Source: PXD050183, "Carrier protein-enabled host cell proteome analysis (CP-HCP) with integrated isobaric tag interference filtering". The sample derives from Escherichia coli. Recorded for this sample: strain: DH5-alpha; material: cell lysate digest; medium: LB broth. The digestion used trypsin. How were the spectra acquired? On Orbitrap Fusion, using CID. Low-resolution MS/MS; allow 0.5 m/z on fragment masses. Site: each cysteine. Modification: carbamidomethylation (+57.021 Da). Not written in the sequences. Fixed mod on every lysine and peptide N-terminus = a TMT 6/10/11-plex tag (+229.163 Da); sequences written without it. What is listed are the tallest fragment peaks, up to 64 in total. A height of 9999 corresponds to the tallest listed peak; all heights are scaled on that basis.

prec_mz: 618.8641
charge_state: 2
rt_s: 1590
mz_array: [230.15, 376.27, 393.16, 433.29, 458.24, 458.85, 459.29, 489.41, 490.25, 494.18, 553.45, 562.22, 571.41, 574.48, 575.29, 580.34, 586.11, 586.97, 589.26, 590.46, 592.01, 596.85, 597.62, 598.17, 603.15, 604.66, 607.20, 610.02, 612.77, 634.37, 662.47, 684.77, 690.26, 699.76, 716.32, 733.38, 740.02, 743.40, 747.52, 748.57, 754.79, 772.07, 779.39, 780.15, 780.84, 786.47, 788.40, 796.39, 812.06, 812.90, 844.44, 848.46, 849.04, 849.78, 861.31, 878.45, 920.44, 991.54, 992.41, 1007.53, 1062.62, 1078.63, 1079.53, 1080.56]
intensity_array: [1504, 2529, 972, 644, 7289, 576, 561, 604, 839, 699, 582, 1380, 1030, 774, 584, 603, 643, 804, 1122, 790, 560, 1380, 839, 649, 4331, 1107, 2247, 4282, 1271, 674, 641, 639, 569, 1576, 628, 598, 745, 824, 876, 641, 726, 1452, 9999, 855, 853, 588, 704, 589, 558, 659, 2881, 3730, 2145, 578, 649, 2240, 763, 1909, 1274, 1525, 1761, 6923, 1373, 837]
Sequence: YTIGDVIAR 0.99
Mods: only the fixed ones | Elemental formula: C53[13C]4H94N13[15N]O16 | Bond coverage: 7 of 8 | Source protein: Leucine--tRNA ligase (leuS, Q8XBN8) | Residues: 56-64 | Precursor neutral mass: 1235.714 Da | Specificity: one end was not made by the enzyme | Residues the ladder does not order: G4-D5
Ions assigned: 779.39 b5; 458.24 y4; 610.02 prec-H2O++; 844.44 y8; 607.20 b3; 878.45 b6; 991.54 b7; 1062.62 b8; 230.15 y4++; 992.41 b7 isotope; 589.26 b3-H2O; 393.16 b1; 743.40 y7; 494.18 b2